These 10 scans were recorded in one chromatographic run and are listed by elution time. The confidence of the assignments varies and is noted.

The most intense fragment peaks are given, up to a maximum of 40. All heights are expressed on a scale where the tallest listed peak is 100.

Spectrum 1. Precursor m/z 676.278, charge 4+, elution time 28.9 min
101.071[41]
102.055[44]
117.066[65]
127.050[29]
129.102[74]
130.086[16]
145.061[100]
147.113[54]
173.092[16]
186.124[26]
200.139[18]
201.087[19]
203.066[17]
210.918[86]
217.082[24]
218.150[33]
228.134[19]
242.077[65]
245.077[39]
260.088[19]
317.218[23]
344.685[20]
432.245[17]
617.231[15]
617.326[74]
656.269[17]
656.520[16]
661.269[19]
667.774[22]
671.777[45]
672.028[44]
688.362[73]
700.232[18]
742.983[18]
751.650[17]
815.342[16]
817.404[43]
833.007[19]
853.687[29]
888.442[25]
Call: unknown

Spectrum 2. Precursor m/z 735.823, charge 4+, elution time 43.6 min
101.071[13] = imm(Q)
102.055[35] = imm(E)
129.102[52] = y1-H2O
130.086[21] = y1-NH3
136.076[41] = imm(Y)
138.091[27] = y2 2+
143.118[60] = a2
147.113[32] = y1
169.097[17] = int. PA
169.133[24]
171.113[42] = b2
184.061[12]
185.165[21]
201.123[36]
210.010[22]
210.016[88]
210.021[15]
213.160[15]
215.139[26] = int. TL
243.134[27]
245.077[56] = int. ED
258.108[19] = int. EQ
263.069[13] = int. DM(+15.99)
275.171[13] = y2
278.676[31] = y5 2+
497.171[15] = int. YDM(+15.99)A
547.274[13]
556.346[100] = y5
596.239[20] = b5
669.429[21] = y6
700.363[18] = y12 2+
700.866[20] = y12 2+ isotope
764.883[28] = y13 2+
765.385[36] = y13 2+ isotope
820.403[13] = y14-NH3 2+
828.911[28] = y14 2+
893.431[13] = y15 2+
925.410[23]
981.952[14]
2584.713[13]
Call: AVYDM(+15.99)AEEDDEQEDDRDQTLPALQK
ID confidence: strong
Modifications: oxidation on M5 | Molecular formula: C120H186N32O52S | Share of listed intensity explained: 72% | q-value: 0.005 | From protein: DNA topoisomerase 3 (topB, P96583)

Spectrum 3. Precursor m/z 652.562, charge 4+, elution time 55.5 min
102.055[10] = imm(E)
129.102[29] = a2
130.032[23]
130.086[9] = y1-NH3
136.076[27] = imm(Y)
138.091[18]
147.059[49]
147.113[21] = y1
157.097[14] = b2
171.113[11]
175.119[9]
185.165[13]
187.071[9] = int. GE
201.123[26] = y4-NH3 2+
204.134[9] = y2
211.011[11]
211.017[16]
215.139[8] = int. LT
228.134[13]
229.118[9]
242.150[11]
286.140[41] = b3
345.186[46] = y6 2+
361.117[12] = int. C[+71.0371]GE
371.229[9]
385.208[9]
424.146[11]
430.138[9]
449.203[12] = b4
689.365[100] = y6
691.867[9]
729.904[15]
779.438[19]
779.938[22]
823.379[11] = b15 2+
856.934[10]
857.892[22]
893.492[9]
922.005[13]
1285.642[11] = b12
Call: VGEYVSAETHIVC[+71.0371]GEC[+71.0371]VPC[+71.0371]LTGK
ID confidence: strong
From protein: L-threonine 3-dehydrogenase (tdh, O31776)

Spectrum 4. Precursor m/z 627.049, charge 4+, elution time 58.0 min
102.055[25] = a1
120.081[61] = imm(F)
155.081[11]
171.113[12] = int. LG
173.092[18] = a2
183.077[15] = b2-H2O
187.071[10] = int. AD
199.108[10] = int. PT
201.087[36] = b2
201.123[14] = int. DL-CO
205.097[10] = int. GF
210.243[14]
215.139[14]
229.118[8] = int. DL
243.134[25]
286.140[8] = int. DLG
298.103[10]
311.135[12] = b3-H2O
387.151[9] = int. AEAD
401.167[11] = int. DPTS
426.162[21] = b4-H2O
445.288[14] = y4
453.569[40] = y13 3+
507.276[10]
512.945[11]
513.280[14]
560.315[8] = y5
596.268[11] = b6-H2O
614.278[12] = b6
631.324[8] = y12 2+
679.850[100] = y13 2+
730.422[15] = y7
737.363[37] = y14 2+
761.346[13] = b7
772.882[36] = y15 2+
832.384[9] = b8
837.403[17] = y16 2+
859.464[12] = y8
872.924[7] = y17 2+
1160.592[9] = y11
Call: EAQDLGFAEADPTSDVEGLDAARK
ID confidence: very strong
Modifications: none | Molecular formula: C105H165N29O42 | Share of listed intensity explained: 85% | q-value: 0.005 | From protein: Homoserine dehydrogenase (hom, P19582)

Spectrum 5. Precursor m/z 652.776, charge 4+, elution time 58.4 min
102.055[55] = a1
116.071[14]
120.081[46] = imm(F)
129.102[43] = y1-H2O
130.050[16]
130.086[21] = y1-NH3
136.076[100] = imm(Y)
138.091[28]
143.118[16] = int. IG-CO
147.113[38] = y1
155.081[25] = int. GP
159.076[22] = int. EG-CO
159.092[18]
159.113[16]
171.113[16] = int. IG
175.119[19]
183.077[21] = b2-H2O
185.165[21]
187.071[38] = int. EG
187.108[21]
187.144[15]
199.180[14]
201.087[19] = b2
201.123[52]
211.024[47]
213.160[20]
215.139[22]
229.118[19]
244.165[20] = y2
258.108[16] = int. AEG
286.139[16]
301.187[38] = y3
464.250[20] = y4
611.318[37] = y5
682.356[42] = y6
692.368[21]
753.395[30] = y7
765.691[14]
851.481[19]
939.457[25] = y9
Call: EAM(+15.99)DEIGHDYYEAEGEAAFYGPK
ID confidence: strong
Modifications: oxidation on M3 | Molecular formula: C115H158N26O42S | Share of listed intensity explained: 62% | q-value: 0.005 | From protein: Threonine--tRNA ligase 1 (thrS, P18255)

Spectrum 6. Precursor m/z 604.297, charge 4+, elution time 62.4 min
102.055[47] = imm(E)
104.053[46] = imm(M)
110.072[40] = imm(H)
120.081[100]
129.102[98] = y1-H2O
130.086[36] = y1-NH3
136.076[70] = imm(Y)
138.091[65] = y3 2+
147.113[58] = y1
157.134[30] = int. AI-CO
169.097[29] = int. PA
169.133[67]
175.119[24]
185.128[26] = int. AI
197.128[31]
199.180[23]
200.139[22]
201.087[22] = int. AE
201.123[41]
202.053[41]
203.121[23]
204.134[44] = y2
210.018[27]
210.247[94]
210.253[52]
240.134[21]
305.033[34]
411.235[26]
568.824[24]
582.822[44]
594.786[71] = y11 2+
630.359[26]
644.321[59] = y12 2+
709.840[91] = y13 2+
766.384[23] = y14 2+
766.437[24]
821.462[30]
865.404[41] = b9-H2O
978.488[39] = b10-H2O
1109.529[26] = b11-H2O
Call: QLGSEPAEAIMVGDNYHDVLAGK
ID confidence: strong
Modifications: none | Molecular formula: C104H164N28O36S | Share of listed intensity explained: 55% | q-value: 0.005 | From protein: Pyrophosphatase PpaX (ppaX, Q9JMQ2)

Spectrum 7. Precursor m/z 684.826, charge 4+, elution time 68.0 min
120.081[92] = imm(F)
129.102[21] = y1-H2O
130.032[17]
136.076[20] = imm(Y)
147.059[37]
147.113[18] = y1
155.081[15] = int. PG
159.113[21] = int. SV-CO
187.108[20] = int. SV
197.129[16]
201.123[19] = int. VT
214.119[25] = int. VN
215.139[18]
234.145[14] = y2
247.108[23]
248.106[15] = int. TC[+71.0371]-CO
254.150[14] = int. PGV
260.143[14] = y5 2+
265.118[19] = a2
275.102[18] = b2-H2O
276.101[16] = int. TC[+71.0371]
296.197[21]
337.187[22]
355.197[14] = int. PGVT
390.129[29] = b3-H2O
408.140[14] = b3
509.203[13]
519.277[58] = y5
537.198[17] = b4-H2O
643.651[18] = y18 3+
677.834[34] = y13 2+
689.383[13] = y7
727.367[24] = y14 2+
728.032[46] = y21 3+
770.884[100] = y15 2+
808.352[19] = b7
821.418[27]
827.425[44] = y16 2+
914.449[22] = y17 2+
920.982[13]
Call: EYDFPGVTC[+71.0371]ISVNDEVAHGIPSTSK
ID confidence: strong
From protein: Methionine aminopeptidase 2 (mapB, O34484)

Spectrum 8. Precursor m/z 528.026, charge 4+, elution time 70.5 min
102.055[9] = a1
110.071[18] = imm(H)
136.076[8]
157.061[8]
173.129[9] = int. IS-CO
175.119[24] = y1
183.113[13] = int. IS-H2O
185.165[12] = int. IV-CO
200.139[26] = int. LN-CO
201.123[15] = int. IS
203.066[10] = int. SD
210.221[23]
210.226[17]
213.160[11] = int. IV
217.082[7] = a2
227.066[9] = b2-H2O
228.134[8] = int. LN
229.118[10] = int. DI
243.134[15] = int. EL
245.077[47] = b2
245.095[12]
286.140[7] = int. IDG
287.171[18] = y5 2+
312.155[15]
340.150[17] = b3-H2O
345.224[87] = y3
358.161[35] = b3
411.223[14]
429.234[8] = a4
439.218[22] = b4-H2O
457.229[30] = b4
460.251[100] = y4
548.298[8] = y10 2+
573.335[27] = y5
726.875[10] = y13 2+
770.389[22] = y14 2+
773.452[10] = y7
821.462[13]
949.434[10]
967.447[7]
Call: EDIVISDELNHASIIDGIR
ID confidence: very strong
Modifications: none | Molecular formula: C90H149N25O33 | Share of listed intensity explained: 84% | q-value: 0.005 | From protein: 8-amino-7-oxononanoate synthase 1 (kbl, O31777)

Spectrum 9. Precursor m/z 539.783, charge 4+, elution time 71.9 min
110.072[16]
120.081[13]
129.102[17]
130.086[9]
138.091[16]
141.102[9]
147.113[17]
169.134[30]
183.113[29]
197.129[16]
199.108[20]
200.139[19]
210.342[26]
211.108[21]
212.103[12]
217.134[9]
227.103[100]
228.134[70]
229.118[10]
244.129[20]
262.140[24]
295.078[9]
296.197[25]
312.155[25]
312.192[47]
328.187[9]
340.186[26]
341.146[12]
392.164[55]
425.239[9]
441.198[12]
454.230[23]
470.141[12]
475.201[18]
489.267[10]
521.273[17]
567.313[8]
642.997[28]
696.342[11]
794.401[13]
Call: unidentified

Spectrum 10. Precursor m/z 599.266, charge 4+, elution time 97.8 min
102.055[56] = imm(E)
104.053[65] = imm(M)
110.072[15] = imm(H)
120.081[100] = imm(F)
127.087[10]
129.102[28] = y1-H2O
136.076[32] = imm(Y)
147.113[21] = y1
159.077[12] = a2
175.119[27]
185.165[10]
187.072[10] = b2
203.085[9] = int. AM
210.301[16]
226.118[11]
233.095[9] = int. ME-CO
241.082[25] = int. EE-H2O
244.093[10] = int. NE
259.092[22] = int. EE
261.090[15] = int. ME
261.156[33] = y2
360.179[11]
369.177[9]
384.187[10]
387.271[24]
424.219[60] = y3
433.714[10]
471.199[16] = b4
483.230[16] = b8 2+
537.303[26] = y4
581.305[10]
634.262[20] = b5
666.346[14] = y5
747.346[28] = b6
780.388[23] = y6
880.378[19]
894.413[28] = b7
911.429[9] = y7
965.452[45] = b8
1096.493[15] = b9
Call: DAFHYLFAMEEEMNEIYNK
ID confidence: very strong
Modifications: none | Molecular formula: C108H152N24O34S2 | Share of listed intensity explained: 82% | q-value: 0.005 | From protein: Uncharacterized ABC transporter ATP-binding protein YfmM (yfmM, O34512)

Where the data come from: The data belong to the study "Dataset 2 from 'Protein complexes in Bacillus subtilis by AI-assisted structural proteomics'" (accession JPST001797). Source organism: Bacillus subtilis subsp. subtilis str. 168. Proteins were subjected to digestion with trypsin. MS instrument: Q Exactive HF.